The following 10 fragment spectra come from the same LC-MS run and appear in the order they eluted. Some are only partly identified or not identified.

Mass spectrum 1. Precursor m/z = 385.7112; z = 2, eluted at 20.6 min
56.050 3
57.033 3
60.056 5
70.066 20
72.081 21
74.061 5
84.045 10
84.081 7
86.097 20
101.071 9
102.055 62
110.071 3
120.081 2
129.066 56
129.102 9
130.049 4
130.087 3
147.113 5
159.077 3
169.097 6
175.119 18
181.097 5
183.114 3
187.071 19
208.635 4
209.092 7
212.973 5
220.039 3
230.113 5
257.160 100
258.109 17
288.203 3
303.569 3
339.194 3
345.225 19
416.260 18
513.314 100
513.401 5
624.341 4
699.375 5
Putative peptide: AGEPAGLR
Certainty: 99%
Identified fragments:
70.07  imm(P)
84.05  imm(E-H2O)
86.10  imm(L/I)
101.07  a2+
102.06  imm(E)
129.07  b2+
159.08  GE-CO internal
169.10  PA internal
175.12  y1+
187.07  GE internal
208.64  y4++
230.11  a3+
257.16  y5++
258.11  b3+
288.20  y2+
345.23  y3+
416.26  y4+
513.31  y5+
624.34  y6-H2O+
699.38  y7+

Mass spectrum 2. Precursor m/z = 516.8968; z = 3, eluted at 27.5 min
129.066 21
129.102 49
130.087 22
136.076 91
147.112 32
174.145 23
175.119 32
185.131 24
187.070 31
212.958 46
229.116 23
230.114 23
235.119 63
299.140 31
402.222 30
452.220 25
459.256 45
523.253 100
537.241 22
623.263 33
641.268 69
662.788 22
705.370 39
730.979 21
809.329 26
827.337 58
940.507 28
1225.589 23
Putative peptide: HPSDFGADAQAAM[+15.9949]SK
Certainty: 90%
Identified fragments:
129.07  GA internal
129.10  y1-H2O+
130.09  y1-NH3+
147.11  y1+
187.07  AD internal
235.12  b2+
452.22  y4+
459.26  y5-CH4SO+
523.25  y5+
623.26  b6-H2O+
641.27  b6+
809.33  b8-H2O+
827.34  b8+

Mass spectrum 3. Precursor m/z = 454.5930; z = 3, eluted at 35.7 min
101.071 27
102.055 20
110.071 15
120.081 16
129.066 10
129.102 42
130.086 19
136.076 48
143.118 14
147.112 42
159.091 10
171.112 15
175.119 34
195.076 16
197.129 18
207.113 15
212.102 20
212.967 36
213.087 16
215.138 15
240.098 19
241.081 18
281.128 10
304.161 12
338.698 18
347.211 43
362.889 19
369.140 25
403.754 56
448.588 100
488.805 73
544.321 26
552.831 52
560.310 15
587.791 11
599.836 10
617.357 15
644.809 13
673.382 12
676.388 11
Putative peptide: QEQAVLPARPPR
Certainty: 99%
Identified fragments:
101.07  a1+
102.06  imm(E)
143.12  AV-CO internal
171.11  AV internal
175.12  y1+
240.10  b2-H2O+
241.08  b2-NH3+
338.70  y6-NH3++
347.21  y6++
369.14  b3-NH3+
403.75  y7++
448.59  prec-H2O+++
488.81  y9++
544.32  y10-NH3++
552.83  y10++
617.36  y11++
676.39  y6-NH3+

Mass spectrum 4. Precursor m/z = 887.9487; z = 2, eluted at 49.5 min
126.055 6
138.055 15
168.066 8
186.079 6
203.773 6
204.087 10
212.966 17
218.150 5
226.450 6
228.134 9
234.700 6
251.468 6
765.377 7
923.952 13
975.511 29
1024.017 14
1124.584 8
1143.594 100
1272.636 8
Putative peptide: LNSTSEPAPESSILSSR
Certainty: 90%
Identified fragments:
228.13  b2+
765.38  y15-H2O++
975.51  y9+
1143.59  y11+
1272.64  y12+

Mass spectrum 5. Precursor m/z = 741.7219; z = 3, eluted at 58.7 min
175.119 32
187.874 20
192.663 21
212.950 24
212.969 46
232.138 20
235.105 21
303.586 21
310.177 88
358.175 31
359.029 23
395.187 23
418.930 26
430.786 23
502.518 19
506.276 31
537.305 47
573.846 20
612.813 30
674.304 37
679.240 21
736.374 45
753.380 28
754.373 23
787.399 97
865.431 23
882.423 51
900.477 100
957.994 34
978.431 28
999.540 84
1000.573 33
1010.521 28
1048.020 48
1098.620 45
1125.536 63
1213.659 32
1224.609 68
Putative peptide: KGGDQTSLLVVDKETDNIYK
Certainty: 99%
Identified fragments:
235.11  b5-NH3++
310.18  y2+
358.18  b4+
537.31  y4+
612.81  y10++
674.30  b7+
753.38  y6+
787.40  b8+
882.42  y7+
900.48  b9+
999.54  b10+
1010.52  y8+
1048.02  y19++
1098.62  b11+
1125.54  y9+
1213.66  b12+
1224.61  y10+

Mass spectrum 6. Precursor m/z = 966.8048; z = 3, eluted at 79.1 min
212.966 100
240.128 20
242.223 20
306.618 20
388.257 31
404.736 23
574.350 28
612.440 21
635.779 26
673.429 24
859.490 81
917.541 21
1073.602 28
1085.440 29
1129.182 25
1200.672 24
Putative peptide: [+42.0106]-SEPGGGGEDGSAGLEVSAVQNVADVSVLQK
Certainty: 60%
Identified fragments:
388.26  y3+
574.35  y5+
673.43  y6+
859.49  y8+
1200.67  y11+

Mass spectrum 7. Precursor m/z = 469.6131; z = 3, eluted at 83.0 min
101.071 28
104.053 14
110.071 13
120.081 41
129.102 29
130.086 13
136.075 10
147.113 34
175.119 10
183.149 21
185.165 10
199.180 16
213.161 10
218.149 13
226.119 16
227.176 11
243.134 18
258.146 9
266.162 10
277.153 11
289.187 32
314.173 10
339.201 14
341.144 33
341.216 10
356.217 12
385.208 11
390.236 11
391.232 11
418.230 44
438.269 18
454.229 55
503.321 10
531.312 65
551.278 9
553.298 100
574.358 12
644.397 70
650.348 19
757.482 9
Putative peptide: DPQLVPILIEAAK
Certainty: 99%
Identified fragments:
101.07  imm(Q)
129.10  y1-H2O+
130.09  y1-NH3+
147.11  y1+
185.17  LV-CO internal
199.18  IL-CO internal
213.16  LV internal
218.15  y2+
226.12  PQ internal
227.18  IL internal
243.13  IE internal
266.16  y5++
289.19  y3+
314.17  IEA internal
339.20  PQL internal
341.14  b3+
341.22  QLV internal
356.22  LIE internal
385.21  IEAA internal
418.23  y4+
438.27  PQLV internal
454.23  b4+
531.31  y5+
553.30  b5+
644.40  y6+
650.35  b6+
757.48  y7+

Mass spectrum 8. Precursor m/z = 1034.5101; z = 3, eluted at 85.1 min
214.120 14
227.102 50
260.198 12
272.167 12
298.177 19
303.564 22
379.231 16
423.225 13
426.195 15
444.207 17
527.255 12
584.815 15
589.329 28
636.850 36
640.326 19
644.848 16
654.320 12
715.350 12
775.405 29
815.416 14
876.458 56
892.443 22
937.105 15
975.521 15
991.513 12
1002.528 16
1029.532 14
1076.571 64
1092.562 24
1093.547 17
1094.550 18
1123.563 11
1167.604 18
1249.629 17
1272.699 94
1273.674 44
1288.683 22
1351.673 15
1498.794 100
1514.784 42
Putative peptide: SSSTVTLGC[+71.0371]LVSSYM[+15.9949]PEPVTVTWNSGALK
Certainty: 90%
Identified fragments:
227.10  PE internal
260.20  y2+
298.18  PVT internal
423.23  PEPV internal
444.21  b5-H2O+
589.33  y6+
636.85  y12++
715.35  b8-H2O+
775.41  y7+
876.46  y8+
975.52  y9+
1076.57  y10+
1272.70  y12+
1498.79  y14+

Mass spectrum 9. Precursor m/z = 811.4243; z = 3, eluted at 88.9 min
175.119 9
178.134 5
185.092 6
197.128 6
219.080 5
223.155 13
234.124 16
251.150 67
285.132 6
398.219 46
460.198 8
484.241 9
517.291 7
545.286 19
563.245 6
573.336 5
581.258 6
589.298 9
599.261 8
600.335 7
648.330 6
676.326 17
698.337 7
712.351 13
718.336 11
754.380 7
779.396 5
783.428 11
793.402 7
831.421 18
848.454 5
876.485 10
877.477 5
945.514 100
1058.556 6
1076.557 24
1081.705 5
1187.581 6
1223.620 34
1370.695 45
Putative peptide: SMITAGFEPVVIENILEGDELR
Certainty: 90%
Identified fragments:
175.12  y1+
219.08  b2+
589.30  y5+
718.34  y6+
831.42  y7+
1058.56  y9+
1187.58  y10+

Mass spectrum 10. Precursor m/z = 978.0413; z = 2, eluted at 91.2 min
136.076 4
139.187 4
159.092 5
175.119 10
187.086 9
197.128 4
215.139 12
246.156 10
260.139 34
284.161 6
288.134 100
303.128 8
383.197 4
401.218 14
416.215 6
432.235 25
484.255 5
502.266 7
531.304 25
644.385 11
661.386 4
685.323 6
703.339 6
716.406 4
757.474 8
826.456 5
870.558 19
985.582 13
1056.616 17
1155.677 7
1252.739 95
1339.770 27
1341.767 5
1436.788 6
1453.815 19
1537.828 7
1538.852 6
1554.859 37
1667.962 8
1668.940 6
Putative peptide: TWITNSPVADLLIVWAR
Certainty: 99%
Identified fragments:
159.09  imm(W)
175.12  y1+
197.13  PV internal
215.14  IT internal
246.16  y2+
260.14  a2+
284.16  SPV internal
288.13  b2+
303.13  TNS internal
401.22  b3+
416.22  ITNS internal
432.24  y3+
484.26  b4-H2O+
502.27  b4+
531.30  y4+
644.39  y5+
661.39  y12-H2O++
703.34  b6+
757.47  y6+
870.56  y7+
985.58  y8+
1056.62  y9+
1155.68  y10+
1252.74  y11+
1339.77  y12+
1436.79  y13-NH3+
1453.82  y13+
1537.83  y14-NH3+
1554.86  y14+

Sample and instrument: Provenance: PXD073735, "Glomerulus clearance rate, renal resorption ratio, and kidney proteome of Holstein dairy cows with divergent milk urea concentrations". Taxon: Bos taurus. Recorded for this sample: strain: German Holstein; material: kidney cortex and medulla; medium: total mixed ration, 15% crude protein. The proteins underwent trypsin digestion. Acquired on Q Exactive HF.